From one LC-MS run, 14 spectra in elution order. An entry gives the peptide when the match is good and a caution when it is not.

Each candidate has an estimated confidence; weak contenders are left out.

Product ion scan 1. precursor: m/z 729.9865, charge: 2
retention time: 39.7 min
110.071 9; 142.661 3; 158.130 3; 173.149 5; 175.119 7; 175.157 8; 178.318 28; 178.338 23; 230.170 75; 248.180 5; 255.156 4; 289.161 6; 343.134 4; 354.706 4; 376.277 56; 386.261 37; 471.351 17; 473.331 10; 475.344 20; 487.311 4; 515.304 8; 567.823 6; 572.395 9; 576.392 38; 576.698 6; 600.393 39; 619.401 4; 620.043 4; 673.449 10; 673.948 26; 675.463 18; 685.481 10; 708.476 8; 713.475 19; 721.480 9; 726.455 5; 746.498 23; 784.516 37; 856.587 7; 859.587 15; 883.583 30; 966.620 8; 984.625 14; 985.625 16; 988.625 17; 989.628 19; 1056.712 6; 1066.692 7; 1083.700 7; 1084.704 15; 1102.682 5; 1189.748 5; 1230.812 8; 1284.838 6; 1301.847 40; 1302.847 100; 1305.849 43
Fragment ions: 230.170 [cleaved tag], 376.277 [y1], 600.393 [b3], 576.392 [y3], 784.516 [b5], 883.583 [b6], 746.498 [y5], 475.344 [y2], 713.475 [b4], 989.628 [y7 M+1], 675.463 [y4], 988.625 [y7], 471.351 [b2], 985.625 [b7 M+1], 859.587 [y6], 984.625 [b7], 673.449 [y8(2+)], 685.481 [a4], 572.395 [a3], 721.480 [p-17(2+)], 966.620 [b7-18], 1083.700 [b8]
Putative IDs:
- IK[+229.1629]EIAVTVK[+229.1629] | 0.99
Molecular formula: C62[13C]8H125N13[15N]2O17
Monoisotopic mass: 1457.9587 Da
Share of listed intensity explained: 52%
Protein's organism: Homo sapiens
Order not shown by the fragments: none

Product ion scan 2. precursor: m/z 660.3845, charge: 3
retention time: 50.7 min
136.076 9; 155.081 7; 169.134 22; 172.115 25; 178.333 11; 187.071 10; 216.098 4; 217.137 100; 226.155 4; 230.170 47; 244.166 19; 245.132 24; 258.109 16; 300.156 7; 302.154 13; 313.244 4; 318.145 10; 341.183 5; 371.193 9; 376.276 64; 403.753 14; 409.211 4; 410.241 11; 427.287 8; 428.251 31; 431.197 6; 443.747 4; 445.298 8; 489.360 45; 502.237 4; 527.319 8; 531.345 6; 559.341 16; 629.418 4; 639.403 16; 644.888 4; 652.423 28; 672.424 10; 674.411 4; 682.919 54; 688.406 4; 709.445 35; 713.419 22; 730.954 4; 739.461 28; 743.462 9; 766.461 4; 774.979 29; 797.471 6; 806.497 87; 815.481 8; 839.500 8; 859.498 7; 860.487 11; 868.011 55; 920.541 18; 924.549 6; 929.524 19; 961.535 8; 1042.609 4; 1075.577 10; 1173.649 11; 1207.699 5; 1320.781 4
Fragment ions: 217.137 [a2], 806.497 [y5], 376.276 [y1], 868.011 [y12(2+)], 682.919 [y8(2+)], 230.170 [cleaved tag], 489.360 [y2], 709.445 [y4], 774.979 [y10(2+)], 652.423 [y3], 739.461 [y9(2+)], 245.132 [b2], 920.541 [y6], 639.403 [y7(2+)], 258.109 [internal GEA], 559.341 [internal SK[+229.1629]N], 403.753 [y5(2+)], 302.154 [b3], 1173.649 [b9], 672.424 [internal LSK[+229.1629]N], 187.071 [internal GE], 318.145 [internal PGY], 136.076 [immonium Y], 371.193 [internal LGEA], 427.287 [internal SK[+229.1629]-18], 839.500 [y11(2+)], 445.298 [internal SK[+229.1629]], 300.156 [internal LGE], 859.498 [y12-17(2+)], 155.081 [internal PG], 431.197 [b4], 924.549 [y13(2+)], 502.237 [b5], 730.954 [y9-17(2+)], 766.461 [y10-17(2+)], 674.411 [y8-17(2+)], 629.418 [internal ALSK[+229.1629]]
Putative IDs:
- MLGEALSK[+229.1629]NPGYIK[+229.1629] | 0.99
Molecular formula: C84[13C]8H153N19[15N]2O24S
Monoisotopic mass: 1978.1327 Da
Share of listed intensity explained: 75%
Protein's organism: Homo sapiens
Order not shown by the fragments: none

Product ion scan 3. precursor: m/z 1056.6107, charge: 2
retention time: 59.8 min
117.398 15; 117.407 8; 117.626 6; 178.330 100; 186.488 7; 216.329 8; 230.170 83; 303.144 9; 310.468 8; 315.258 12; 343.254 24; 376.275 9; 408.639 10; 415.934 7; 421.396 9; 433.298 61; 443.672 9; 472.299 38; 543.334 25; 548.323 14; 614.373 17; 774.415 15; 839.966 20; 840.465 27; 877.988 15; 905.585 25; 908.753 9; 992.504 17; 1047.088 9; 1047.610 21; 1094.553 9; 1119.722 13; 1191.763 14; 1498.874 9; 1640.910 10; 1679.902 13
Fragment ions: 230.170 [cleaved tag], 433.298 [y2], 472.299 [b2], 840.465 [b11(2+) M+1], 905.585 [y4], 543.334 [b3], 343.254 [b1], 1047.610 [p-17(2+)], 839.966 [b11(2+)], 614.373 [b4], 992.504 [b7], 774.415 [b5], 548.323 [y3], 1119.722 [y6], 315.258 [a1], 376.275 [y1]
Putative IDs:
- [+229.1629]-IEAAC[+57.0215]FATIK[+229.1629]DGK[+229.1629] via the M+1 peak | 0.99
Molecular formula: C86[13C]12H162N19[15N]3O26S
Monoisotopic mass: 2110.2065 Da
Share of listed intensity explained: 60%
Protein's organism: Homo sapiens
Order not shown by the fragments: F6-A7, T8-I9

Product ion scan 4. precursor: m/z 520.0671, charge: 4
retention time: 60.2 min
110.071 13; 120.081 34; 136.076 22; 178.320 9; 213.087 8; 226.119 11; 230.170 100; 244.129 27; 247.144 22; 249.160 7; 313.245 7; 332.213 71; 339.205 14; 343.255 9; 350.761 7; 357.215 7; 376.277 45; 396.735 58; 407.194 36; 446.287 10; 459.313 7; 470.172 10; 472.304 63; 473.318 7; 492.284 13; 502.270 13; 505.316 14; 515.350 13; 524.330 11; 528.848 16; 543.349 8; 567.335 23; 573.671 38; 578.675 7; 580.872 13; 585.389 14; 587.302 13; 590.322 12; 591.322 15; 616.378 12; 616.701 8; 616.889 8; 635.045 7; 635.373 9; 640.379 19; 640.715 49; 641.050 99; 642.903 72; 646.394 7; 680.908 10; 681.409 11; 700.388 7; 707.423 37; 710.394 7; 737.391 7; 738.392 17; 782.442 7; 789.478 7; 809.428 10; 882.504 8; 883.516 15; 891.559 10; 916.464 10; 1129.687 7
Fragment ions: 230.170 [cleaved tag], 642.903 [b7(2+)], 332.213 [y3(2+)], 472.304 [b4(2+)], 396.735 [y4(2+)], 376.277 [y1], 707.423 [b8(2+)], 567.335 [y7(2+)], 528.848 [b5(2+)], 585.389 [b6(2+)], 515.350 [y2-17], 343.255 [b1], 646.394 [y3-17], 578.675 [y10(3+)], 350.761 [b2(2+)]
Putative IDs:
- [+229.1629]-LK[+229.1629]QDILDEMRK[+229.1629] via the M+1 peak | 0.99
Molecular formula: C83[13C]12H165N20[15N]3O25S
Monoisotopic mass: 2075.2381 Da
Share of listed intensity explained: 42%
Protein's organism: Homo sapiens
Order not shown by the fragments: Q3-D4, M9-R10

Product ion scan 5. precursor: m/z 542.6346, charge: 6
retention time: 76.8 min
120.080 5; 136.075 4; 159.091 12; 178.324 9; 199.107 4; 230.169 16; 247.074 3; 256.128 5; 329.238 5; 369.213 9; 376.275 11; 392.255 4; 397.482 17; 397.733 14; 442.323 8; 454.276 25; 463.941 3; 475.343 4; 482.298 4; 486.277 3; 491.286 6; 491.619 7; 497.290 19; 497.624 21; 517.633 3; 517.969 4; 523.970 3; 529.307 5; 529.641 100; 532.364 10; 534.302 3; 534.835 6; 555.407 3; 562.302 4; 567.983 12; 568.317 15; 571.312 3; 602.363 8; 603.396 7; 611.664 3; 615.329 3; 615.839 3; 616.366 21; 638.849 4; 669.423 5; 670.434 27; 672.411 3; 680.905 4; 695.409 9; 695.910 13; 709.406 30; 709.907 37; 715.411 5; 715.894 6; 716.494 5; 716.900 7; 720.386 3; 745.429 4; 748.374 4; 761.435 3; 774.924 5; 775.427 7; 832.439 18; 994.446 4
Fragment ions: 529.641 [y10(3+)], 709.907 [b9(2+) M+1], 709.406 [b9(2+)], 670.434 [b4], 454.276 [y8(3+)], 497.624 [y9(3+) M+1], 616.366 [b8(2+)], 497.290 [y9(3+)], 832.439 [b11(2+)], 230.169 [cleaved tag], 568.317 [y11(3+) M+1], 159.091 [immonium W], 567.983 [y11(3+)], 376.275 [y1], 442.323 [b2], 775.427 [b10(2+) M+1], 534.835 [b7(2+)], 774.924 [b10(2+)], 329.238 [b1], 669.423 [y4-17], 562.302 [internal IREY], 136.075 [immonium Y], 680.905 [y8(2+)], 392.255 [y6(3+)], 745.429 [y9(2+)], 611.664 [y12(3+)], 247.074 [internal MD], 555.407 [b3]
Putative IDs:
- [+229.1629]-VLIDIREYWMDPEGEMK[+229.1629]PGRK[+229.1629] via the M+1 peak | 0.99
Molecular formula: C138[13C]12H240N33[15N]3O39S2
Monoisotopic mass: 3248.7658 Da
Share of listed intensity explained: 67%
Protein's organism: Homo sapiens
Order not shown by the fragments: I5-E7, G14-E15, M16-R20

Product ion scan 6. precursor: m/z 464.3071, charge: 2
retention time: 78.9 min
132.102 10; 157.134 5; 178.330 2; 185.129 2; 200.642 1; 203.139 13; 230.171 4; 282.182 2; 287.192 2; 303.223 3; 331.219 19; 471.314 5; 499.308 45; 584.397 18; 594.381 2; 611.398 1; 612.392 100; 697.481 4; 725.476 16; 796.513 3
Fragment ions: 612.392 [b4], 499.308 [b3], 331.219 [b1], 584.397 [a4], 725.476 [b5], 203.139 [y2], 132.102 [y1], 471.314 [a3], 697.481 [a5], 230.171 [cleaved tag], 796.513 [b6], 303.223 [a1], 185.129 [y2-18], 282.182 [internal PAL], 594.381 [b4-18]
Putative IDs:
- [+229.1629]-TPALIAL | 0.98
Molecular formula: C41[13C]4H79N8[15N]O11
Monoisotopic mass: 926.6004 Da
Share of listed intensity explained: 96%
Order not shown by the fragments: P2-A3

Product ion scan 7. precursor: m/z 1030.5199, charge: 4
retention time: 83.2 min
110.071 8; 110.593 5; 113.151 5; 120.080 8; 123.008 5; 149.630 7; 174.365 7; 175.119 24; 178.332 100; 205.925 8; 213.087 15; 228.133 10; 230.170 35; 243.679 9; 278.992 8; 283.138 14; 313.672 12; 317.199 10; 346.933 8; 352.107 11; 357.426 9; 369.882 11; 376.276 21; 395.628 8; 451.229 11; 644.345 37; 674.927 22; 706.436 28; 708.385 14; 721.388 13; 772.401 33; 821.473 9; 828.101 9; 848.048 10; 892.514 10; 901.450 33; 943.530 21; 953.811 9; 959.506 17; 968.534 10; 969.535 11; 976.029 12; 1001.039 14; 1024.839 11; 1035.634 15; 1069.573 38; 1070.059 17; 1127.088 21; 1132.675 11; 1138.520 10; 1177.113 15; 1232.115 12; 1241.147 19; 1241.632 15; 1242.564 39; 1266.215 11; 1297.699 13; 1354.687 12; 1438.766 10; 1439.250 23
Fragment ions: 1242.564 [b9], 1069.573 [y15(2+)], 644.345 [b4], 230.170 [cleaved tag], 772.401 [b5], 901.450 [b6], 706.436 [y6], 175.119 [y1], 674.927 [y9(2+)], 1127.088 [y16(2+)], 943.530 [y13(2+)], 1241.147 [y18(2+)], 959.506 [y22(3+)], 213.087 [internal PD], 1001.039 [y14(2+)], 283.138 [internal PAN], 1297.699 [y19(2+)], 1354.687 [y20(2+)], 1438.766 [y22(2+)], 228.133 [internal NL], 317.199 [b1], 892.514 [y7], 120.080 [immonium F], 110.071 [immonium H]
Putative IDs:
- [+229.1629]-SPTEQEEPDPANLEVDHDFFQDK[+229.1629]VWPHLALR via the M+1 peak | 0.75
- [+229.1629]-SPTEQEEPDPAN[+0.9840]LEVDHDFFQDK[+229.1629]VWPHLALR | 0.20
Protein's organism: Homo sapiens

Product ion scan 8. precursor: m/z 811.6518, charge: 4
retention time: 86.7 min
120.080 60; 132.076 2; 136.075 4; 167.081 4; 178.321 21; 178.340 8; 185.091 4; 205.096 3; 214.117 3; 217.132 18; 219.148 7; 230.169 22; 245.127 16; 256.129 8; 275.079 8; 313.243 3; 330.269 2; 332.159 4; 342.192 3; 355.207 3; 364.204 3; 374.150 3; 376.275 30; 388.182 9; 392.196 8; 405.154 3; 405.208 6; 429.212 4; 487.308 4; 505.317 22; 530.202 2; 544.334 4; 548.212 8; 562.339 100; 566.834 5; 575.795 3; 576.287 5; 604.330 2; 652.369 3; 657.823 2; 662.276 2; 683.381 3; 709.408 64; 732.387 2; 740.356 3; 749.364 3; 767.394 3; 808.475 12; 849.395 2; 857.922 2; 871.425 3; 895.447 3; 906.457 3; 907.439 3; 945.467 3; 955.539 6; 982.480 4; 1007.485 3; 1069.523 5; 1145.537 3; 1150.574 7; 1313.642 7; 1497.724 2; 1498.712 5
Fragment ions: 562.339 [y3], 709.408 [y4], 120.080 [immonium F], 376.275 [y1], 230.169 [cleaved tag], 505.317 [y2], 217.132 [internal PF-28], 245.127 [internal PF], 808.475 [y5], 388.182 [b4], 275.079 [internal NC[+57.0215]], 256.129 [b3-18], 392.196 [internal PFF], 548.212 [b5], 955.539 [y6], 332.159 [internal PFS], 185.091 [internal PS], 544.334 [y3-18], 429.212 [internal PSPF], 136.075 [immonium Y], 167.081 [internal PS-18], 487.308 [y2-18], 355.207 [y4(2+)], 767.394 [internal DMK[+229.1629]Y], 214.117 [internal VN], 652.369 [internal MK[+229.1629]Y], 374.150 [internal VNC[+57.0215]], 205.096 [internal FG], 604.330 [internal DMK[+229.1629]], 662.276 [internal PFSSQD], 732.387 [internal QDMK[+229.1629]], 530.202 [b5-18], 849.395 [b13(2+)]
Putative IDs:
- SSVNC[+57.0215]PFSSQDMK[+229.1629]YPSPFFVFGEK[+229.1629] | 0.90
Molecular formula: C143[13C]8H221N31[15N]2O42S2
Monoisotopic mass: 3242.5822 Da
Share of listed intensity explained: 77%
Protein's organism: Homo sapiens
Order not shown by the fragments: S1-N4, P6-K13, Y14-F18

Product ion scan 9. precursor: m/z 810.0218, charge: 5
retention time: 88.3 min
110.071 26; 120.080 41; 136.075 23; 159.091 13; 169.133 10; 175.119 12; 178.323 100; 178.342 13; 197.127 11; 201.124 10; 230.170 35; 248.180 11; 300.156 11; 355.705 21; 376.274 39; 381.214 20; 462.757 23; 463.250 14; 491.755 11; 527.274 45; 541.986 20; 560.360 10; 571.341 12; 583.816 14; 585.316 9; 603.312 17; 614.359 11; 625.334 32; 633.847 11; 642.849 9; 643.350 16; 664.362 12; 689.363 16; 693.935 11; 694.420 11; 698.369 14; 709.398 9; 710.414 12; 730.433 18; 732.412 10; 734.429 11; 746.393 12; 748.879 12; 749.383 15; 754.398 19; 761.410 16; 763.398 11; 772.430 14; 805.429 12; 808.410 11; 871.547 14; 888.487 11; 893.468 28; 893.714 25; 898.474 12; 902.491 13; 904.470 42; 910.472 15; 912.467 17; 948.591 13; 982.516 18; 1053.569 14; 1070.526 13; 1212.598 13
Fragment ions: 527.274 [b7(2+)], 904.470 [b14(2+)], 376.274 [y1], 230.170 [cleaved tag], 625.334 [b9-18(2+)], 110.071 [immonium H], 462.757 [b6(2+)], 355.705 [b4(2+)], 381.214 [y4(2+)], 603.312 [y13(3+)], 761.410 [y4], 689.363 [b10-18(2+)], 749.383 [y10(2+) M+1], 583.816 [b8(2+)], 698.369 [b10(2+)], 746.393 [b11-17(2+)], 664.362 [y3], 898.474 [y5], 805.429 [y11(2+)], 748.879 [y10(2+)], 710.414 [b4], 300.156 [internal IAD], 808.410 [y19(3+)]
Putative IDs:
- [+229.1629]-ITHEVDELTQIIADVSQDPTLPRTEDHPC[+57.0215]QK[+229.1629] via the M+2 peak | 0.90
Molecular formula: C168[13C]8H285N45[15N]2O59S
Monoisotopic mass: 4043.0676 Da
Share of listed intensity explained: 41%
Protein's organism: Homo sapiens
Order not shown by the fragments: I1-E4, V5-D6, T9-Q10, A13-D14, V15-D18, P19-T20, P22-D26, C29-Q30

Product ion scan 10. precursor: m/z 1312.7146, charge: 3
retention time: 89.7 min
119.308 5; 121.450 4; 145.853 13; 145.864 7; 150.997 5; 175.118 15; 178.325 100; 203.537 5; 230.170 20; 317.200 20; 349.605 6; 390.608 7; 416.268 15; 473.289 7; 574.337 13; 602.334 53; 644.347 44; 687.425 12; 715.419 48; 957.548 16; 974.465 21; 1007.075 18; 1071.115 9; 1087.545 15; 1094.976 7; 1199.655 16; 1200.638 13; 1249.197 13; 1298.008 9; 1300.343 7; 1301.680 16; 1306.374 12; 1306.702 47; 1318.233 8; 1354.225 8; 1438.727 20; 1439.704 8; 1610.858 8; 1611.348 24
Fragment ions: 602.334 [b4], 715.419 [b5], 1306.702 [p-17(3+)], 644.347 [y6], 1611.348 [y27(2+) M+1], 974.465 [y9], 230.170 [cleaved tag], 1438.727 [y13], 317.200 [b1], 1007.075 [b15(2+)], 1199.655 [b18(2+)], 957.548 [b14(2+)], 1301.680 [y12], 175.118 [y1], 1087.545 [y10], 416.268 [b2], 1249.197 [b19(2+)], 1200.638 [y11], 574.337 [a4], 1306.374 [p-18(3+)], 687.425 [a5], 1071.115 [b16(2+)], 1354.225 [y22(2+)], 1610.858 [y27(2+)], 473.289 [b3]
Putative IDs:
- [+229.1629]-SVGELPSTVESLQK[+229.1629]VQEQVHTLLSQDQAQAAR via the M+1 peak | 0.99
Molecular formula: C163[13C]8H286N46[15N]2O57
Monoisotopic mass: 3934.1166 Da
Share of listed intensity explained: 73%
Protein's organism: Homo sapiens
Order not shown by the fragments: P6-E10, S11-K14, E17-Q18, S24-D26, Q27-A31

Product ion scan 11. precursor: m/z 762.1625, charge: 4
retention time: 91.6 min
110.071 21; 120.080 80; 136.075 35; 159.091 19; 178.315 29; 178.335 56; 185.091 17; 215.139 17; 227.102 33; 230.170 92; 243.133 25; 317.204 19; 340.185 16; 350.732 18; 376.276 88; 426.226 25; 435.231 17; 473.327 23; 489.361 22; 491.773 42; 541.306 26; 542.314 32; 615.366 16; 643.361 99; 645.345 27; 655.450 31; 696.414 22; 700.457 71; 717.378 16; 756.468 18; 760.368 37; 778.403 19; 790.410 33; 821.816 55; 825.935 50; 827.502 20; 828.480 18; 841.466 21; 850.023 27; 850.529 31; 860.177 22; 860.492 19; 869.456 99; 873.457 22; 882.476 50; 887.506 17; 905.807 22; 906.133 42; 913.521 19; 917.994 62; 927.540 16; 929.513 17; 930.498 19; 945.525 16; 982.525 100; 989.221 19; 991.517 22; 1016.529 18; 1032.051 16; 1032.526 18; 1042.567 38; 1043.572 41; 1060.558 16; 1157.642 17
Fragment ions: 869.456 [b6], 643.361 [b4], 230.170 [cleaved tag], 376.276 [y1], 120.080 [immonium F], 700.457 [y4], 917.994 [y13(2+)], 825.935 [y11(2+)], 882.476 [y12(2+)], 227.102 [internal PE], 790.410 [y10(2+)], 542.314 [b3], 243.133 [internal EL], 489.361 [y2], 841.466 [a6], 860.492 [y5], 159.091 [immonium W], 317.204 [b1], 350.732 [y4(2+)], 215.139 [internal EL-28], 1032.051 [y15(2+)], 340.185 [internal PEL], 615.366 [a4]
Putative IDs:
- [+229.1629]-SPQTPELVEALAFREWTC[+57.0215]PNLK[+229.1629] via the M+1 peak | 0.99
Molecular formula: C132[13C]8H220N32[15N]2O39S
Monoisotopic mass: 3043.6207 Da
Share of listed intensity explained: 47%
Protein's organism: Homo sapiens
Order not shown by the fragments: P2-Q3, P5-E6, V8-E9, F13-T17, P19-N20

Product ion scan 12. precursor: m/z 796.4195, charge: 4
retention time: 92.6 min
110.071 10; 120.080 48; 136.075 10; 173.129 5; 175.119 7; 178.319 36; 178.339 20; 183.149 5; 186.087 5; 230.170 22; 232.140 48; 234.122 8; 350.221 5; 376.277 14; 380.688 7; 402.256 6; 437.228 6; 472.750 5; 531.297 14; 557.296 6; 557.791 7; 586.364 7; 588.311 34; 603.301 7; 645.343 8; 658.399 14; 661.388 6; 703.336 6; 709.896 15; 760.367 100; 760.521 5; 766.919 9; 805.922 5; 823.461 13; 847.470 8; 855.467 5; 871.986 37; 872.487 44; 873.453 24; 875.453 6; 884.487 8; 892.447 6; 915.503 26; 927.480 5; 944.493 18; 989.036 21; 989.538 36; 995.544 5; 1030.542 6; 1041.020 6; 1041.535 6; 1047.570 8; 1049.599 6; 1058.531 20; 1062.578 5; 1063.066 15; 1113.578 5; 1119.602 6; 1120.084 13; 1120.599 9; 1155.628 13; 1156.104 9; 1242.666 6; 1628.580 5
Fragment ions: 760.367 [b5], 120.080 [immonium F], 232.140 [y2], 872.487 [y16(2+) M+1], 871.986 [y16(2+)], 989.538 [y18(2+) M+1], 588.311 [y6], 915.503 [y17(2+)], 873.453 [b6], 230.170 [cleaved tag], 989.036 [y18(2+)], 1058.531 [b8], 944.493 [b7], 709.896 [y13(2+)], 531.297 [b3], 823.461 [y15(2+)], 110.071 [immonium H], 766.919 [y14(2+)], 645.343 [b4], 175.119 [y1], 703.336 [y7], 1030.542 [a8], 1119.602 [y20(2+)], 402.256 [b2], 927.480 [y25(3+)], 186.087 [internal AN], 1062.578 [y19(2+)], 350.221 [internal VHI]
Putative IDs:
- [+229.1629]-ATENDIANFFSPLNPIRVHIDIGADGR via the M+1 peak | 0.99
Molecular formula: C138[13C]4H222N39[15N]O43
Monoisotopic mass: 3180.6519 Da
Share of listed intensity explained: 66%
Protein's organism: Homo sapiens
Order not shown by the fragments: A1-T2, P15-I20, I22-D25

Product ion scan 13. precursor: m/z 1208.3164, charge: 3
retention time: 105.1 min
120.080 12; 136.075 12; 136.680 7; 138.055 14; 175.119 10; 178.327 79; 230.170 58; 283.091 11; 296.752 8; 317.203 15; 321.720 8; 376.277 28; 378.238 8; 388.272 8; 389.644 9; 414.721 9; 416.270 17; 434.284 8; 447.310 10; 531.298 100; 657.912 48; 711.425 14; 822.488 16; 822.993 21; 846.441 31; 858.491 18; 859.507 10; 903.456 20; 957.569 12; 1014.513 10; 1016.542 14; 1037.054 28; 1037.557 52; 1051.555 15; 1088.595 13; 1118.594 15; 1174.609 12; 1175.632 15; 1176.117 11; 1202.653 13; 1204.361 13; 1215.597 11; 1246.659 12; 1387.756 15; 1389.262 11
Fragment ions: 531.298 [b3], 230.170 [cleaved tag], 1037.557 [y14(2+) M+1], 657.912 [y7(2+)], 846.441 [b6], 1037.054 [y14(2+)], 376.277 [y1], 822.993 [y10(2+) M+1], 903.456 [b7], 858.491 [y5], 416.270 [b2], 822.488 [y10(2+)], 1118.594 [y15(2+)], 317.203 [b1], 1016.542 [b8], 711.425 [y4], 1174.609 [b10], 120.080 [immonium F], 957.569 [y6], 136.075 [immonium Y], 447.310 [y2], 388.272 [a2]
Putative IDs:
- [+229.1629]-SVN[+0.9840]SLDGLASVLYPGC[+57.0215]DTLDK[+229.1629]VFTYAK[+229.1629] via the M+1 peak | 0.90
Molecular formula: C155[13C]12H264N33[15N]3O50S
Monoisotopic mass: 3620.9256 Da
Share of listed intensity explained: 64%
Protein's organism: Homo sapiens
Order not shown by the fragments: S4-D6, A9-S10, V11-L12, P14-D17, T18-D20, T24-Y25

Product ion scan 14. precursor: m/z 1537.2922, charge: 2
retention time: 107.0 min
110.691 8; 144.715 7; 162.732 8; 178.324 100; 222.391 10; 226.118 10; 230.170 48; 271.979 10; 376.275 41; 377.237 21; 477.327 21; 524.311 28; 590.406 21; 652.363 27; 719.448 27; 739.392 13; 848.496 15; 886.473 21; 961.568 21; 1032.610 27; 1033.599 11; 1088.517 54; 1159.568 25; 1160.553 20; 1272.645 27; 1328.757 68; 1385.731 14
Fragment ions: 1328.757 [y10], 1088.517 [b7], 230.170 [cleaved tag], 376.275 [y1], 524.311 [b2], 1272.645 [b9], 652.363 [b3], 719.448 [y4], 1032.610 [y7], 1159.568 [b8], 961.568 [y6], 477.327 [y2], 886.473 [b5], 377.237 [b1], 590.406 [y3], 848.496 [y5], 1385.731 [b10], 739.392 [b4], 226.118 [internal PQ]
Putative IDs:
- [+229.1629]-FFQSFSDALIDEDPQAALEELTK[+229.1629] via the M+1 peak | 0.99
Molecular formula: C134[13C]8H216N28[15N]2O45
Monoisotopic mass: 3071.5745 Da
Share of listed intensity explained: 75%
Protein's organism: Homo sapiens
Order not shown by the fragments: S6-D7, D11-D13, P14-A16

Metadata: Sample: Homo sapiens. Digestion: trypsin. Spectra were recorded on Orbitrap Fusion Lumos using HCD fragmentation.